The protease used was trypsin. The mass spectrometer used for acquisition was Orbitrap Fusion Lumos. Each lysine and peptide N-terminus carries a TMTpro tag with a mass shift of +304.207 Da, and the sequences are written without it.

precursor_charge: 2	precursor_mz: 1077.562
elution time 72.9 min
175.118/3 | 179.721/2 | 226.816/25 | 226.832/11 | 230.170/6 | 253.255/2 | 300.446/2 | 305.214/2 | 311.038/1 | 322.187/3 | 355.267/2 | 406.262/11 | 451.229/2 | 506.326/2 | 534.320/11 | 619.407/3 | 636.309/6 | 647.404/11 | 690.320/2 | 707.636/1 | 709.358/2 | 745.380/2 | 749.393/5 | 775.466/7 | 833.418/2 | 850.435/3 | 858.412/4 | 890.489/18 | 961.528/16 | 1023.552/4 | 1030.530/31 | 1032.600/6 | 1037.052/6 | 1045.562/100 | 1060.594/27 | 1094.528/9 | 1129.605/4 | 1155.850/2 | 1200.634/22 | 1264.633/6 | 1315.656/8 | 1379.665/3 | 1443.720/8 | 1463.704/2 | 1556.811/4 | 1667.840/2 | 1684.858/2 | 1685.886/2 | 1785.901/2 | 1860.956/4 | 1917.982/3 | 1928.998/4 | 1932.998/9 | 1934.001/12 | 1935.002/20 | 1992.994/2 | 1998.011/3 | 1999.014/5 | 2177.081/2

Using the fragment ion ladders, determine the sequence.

With a charge of 2+, the precursor at m/z 1077.562 amounts to 2153.109 Da as a neutral molecule.

Here is the y series, read from the C-terminus and starting from water plus a proton (19.018):
y1 175.118: +156.100 = R
y2 322.187: +147.069 = F
y3 451.229: +129.042 = E
y5 636.309: +185.080 = a gap that may be A + N, or G + Q (this step gives no order)
y6 749.393: +113.084 = L/I
y7 850.435: +101.042 = T
y9 1094.528: +244.093 = a gap that may be M(+15.99) + P (this step gives no order)
y11 1264.633: +170.105 = a gap that may be A + V, or G + L/I (this step gives no order)
y12 1379.665: +115.032 = D
From the final y ion to the whole peptide (MH+): 774.45 = an unresolved gap

In the b series, reading runs from the N-terminus and begins at a proton (1.007):
b1 406.262: +405.255 = T with the terminal +304.21
b2 534.320: +128.058 = Q
b3 647.404: +113.084 = L/I
b4 775.466: +128.062 = Q
b5 890.489: +115.023 = D
b6 961.528: +71.039 = A
b7 1060.594: +99.066 = V

Putting the steps together: TQLQDAV<244.093>TL<185.080>EFR. This is not a full sequence. L stands for leucine or isoleucine, which have the same mass.

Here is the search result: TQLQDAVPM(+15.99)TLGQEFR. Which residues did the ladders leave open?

PM(+15.99) weighs 244.088, for the gap of 244.093.
GQ weighs 185.080, for the gap of 185.080.
Peptide mass: 2153.111 Da (calculated).

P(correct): 99%
Labelled peaks: 1045.562 (precursor-CH4SO++), 1030.530 (y9-CH4SO), 1060.594 (b7), 1200.634 (y11-CH4SO), 890.489 (b5), 961.528 (b6), 406.262 (b1), 534.320 (b2), 647.404 (b3), 1094.528 (y9), 1315.656 (y12-CH4SO), 1443.720 (y13-CH4SO), 775.466 (b4), 1032.600 (a7), 1264.633 (y11), 636.309 (y5), 749.393 (y6), 1556.811 (y14-CH4SO), 1129.605 (y10-CH4SO), 322.187 (y2), 619.407 (a3), 1379.665 (y12), 175.118 (y1), 850.435 (y7), 305.214 (cleaved tag), 1684.858 (y15-CH4SO), 833.418 (y7-NH3), 451.229 (y3), 506.326 (a2), 1685.886 (b13-H2O)